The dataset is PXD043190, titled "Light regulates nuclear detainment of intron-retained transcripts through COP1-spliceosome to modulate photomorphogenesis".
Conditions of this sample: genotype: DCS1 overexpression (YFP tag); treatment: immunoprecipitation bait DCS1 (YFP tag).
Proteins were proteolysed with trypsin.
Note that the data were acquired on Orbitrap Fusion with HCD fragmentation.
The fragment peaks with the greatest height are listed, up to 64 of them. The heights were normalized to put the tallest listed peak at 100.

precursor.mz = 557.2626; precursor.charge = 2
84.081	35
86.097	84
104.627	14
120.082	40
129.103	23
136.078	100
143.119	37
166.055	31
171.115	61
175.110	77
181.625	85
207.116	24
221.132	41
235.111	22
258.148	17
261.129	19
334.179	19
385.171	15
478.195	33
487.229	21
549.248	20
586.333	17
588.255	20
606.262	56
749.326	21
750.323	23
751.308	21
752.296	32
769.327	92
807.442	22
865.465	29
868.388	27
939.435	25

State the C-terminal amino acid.
The residue is glycine (G).

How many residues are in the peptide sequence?
The peptide is 11 residues long.

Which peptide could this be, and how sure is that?
FGSDAQYVAVG (0.99)

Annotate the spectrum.
136.078 = imm(Y), 769.327 = b7, 175.110 = y2, 171.115 = int. VA, 606.262 = b6, 120.082 = imm(F), 143.119 = int. VA-CO, 478.195 = b5, 752.296 = b7-NH3, 939.435 = b9, 588.255 = b6-H2O, 334.179 = int. YVA